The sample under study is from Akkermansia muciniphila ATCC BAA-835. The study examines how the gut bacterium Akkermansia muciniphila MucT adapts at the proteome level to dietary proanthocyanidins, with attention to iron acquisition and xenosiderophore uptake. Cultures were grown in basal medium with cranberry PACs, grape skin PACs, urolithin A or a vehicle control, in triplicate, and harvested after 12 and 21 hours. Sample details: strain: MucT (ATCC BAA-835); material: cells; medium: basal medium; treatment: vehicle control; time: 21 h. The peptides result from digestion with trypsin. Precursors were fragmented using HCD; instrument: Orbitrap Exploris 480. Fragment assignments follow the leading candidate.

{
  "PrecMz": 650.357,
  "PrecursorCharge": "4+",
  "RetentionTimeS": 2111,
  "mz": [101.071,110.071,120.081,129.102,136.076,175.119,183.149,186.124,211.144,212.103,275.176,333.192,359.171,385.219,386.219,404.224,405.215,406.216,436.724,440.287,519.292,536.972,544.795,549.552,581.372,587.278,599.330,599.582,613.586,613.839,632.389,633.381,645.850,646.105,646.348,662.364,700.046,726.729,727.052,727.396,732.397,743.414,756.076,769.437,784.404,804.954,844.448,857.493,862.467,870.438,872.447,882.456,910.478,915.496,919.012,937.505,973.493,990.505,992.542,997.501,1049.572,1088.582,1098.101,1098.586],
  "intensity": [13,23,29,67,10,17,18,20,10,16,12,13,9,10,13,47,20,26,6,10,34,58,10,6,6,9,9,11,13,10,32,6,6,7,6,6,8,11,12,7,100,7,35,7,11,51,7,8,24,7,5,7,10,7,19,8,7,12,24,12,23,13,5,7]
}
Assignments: 110.071 [imm. H], 120.081 [imm. F], 175.119 [y(1)+], 186.124 [GK internal], 212.103 [PN internal], 333.192 [b(3)+], 359.171 [PNF internal], 385.219 [y(6)++], 386.219 [b(4)-H2O+], 404.224 [b(4)+], 436.724 [y(7)++], 519.292 [y(4)+], 536.972 [y(14)+++], 587.278 [PNFLD internal], 599.330 [y(21)++++], 599.582 [y(21)++++ 13C], 613.586 [y(22)++++], 613.839 [y(22)++++ 13C], 645.850 [parent-H2O++++], 646.105 [parent-NH3++++], 700.046 [y(18)+++], 756.076 [y(20)+++], 769.437 [y(6)+], 804.954 [y(14)++], 862.467 [y(15)++], 872.447 [y(7)+], 915.496 [b(17)++], 919.012 [y(16)++], 973.493 [y(8)+], 990.505 [b(9)+], 992.542 [y(17)++], 1049.572 [y(18)++], 1098.101 [y(19)++]
Top hit: FGKAPNFLDPVRGLLTCHIDTKR, 99%
PTMs: none
Explained intensity: 55%
Bond coverage: 14 of 22
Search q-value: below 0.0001
Protein: Peptidase M28 (Amuc_0134, B2ULT4)
Neutral mass: 2597.399 Da